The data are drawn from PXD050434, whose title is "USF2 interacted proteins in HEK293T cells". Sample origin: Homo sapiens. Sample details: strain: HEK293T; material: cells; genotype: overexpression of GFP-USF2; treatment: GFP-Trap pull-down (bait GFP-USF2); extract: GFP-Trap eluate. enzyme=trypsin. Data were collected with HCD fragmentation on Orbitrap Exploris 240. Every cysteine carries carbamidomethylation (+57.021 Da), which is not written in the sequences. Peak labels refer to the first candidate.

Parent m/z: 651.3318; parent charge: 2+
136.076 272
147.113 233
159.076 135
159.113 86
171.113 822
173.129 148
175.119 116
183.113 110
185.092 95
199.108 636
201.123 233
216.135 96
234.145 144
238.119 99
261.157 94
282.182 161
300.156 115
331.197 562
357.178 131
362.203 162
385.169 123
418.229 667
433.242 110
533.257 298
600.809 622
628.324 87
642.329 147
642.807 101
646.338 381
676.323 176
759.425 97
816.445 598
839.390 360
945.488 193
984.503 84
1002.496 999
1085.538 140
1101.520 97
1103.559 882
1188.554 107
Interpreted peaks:
ion	m/z
y1 +K	147.113
y2 +S	234.145
y3 +P	331.197
y4 +S	418.229
y5 +D	533.257
y6 +L	646.338
y7 +L	759.425
y8 +G	816.445
y9 +E	945.488
y11 +TG	1103.559
y12(2+) +P	600.809
b2 +TP	199.108
b3 +T	300.156
b4 +G	357.178
y2-18	216.135
y6-18	628.324
y10-18	984.503
y11-18	1085.538
a2	171.113
p-18(2+)	642.329
int TG	159.076
int SP	185.092
int PTGE	385.169
Proposed sequence: TPTGEGLLDSPSK
How sure: 99%
Elemental formula: C55H92N14O22 | Error: -1.5 ppm | Explained intensity: 68% | Protein match: Supervillin (SVIL, O95425) | Position in protein: 1111-1123 | Taxon: Homo sapiens | Observed mass: 1300.649 Da